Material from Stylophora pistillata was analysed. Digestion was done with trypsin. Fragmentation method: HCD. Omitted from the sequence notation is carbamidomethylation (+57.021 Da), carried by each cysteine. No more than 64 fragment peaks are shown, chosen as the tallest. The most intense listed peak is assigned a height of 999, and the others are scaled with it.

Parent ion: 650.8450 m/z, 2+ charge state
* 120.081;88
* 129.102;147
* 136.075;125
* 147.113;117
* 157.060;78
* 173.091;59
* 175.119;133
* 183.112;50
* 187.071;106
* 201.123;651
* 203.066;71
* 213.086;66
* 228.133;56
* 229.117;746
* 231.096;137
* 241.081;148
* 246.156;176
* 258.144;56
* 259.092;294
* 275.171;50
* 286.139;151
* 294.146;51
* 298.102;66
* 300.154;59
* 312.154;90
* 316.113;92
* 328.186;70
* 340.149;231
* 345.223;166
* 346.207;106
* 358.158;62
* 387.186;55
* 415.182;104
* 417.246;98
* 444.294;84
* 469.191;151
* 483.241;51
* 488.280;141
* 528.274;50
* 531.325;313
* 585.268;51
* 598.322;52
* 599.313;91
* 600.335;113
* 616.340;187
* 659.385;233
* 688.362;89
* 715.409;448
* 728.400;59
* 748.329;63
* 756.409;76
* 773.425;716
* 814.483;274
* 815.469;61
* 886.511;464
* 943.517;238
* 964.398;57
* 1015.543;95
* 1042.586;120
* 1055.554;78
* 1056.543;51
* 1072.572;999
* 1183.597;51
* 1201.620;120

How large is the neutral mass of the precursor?
With 1.00728 as the proton mass, (m/z − 1.00728) × 2 = 1299.675 Da.

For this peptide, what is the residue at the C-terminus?
R, that is, arginine.

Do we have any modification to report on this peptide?
None.

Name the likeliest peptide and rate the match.
VEGELNQSVVAR
How sure: 99%
Lower-ranked matches: none

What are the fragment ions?
175.119 y1 | 187.071 int. EG | 201.123 a2 | 228.133 int. LN | 229.117 b2 | 246.156 y2 | 258.144 a3 | 286.139 b3 | 298.102 int. EGE-H2O | 300.154 int. GEL | 316.113 int. EGE | 345.223 y3 | 387.186 a4 | 415.182 b4 | 444.294 y4 | 531.325 y5 | 659.385 y6 | 756.409 y7-NH3 | 773.425 y7 | 886.511 y8 | 1015.543 y9 | 1072.572 y10 | 1183.597 y11-H2O | 1201.620 y11